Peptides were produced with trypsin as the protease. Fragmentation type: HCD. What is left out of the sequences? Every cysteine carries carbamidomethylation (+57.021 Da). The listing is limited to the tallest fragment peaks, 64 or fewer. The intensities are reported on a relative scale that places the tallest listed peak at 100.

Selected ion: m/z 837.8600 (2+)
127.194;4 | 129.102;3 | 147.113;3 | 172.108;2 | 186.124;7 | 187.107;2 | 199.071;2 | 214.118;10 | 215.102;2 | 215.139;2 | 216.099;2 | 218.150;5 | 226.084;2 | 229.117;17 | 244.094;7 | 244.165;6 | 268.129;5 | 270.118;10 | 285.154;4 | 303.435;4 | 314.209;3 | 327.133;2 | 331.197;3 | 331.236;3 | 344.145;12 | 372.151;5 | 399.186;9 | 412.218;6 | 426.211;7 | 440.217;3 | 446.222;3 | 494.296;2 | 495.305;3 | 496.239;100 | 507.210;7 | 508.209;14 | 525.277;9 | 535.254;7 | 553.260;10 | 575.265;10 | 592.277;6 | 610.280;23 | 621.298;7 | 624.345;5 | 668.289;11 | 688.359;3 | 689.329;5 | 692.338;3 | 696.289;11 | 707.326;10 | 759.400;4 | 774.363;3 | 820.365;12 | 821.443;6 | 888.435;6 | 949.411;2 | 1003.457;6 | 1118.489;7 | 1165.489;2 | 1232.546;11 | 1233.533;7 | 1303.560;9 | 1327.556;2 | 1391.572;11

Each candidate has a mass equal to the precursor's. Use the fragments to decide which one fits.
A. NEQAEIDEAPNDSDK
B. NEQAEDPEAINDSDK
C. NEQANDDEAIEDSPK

The answer is NEQANDDEAIEDSPK, option C. b and y ion matches: 5 for A, 5 for B and 14 for C.

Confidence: 99%
Fragment annotation: y1-H2O+ at 129.102, y1+ at 147.113, a2+ at 216.099, b2-H2O+ at 226.084, b2+ at 244.094, y2+ at 244.165, y3+ at 331.197, b3+ at 372.151, y4+ at 446.222, y5+ at 575.265, y6+ at 688.359, y7+ at 759.400, y8+ at 888.435, y9+ at 1003.457, y10+ at 1118.489, y11+ at 1232.546, y12+ at 1303.560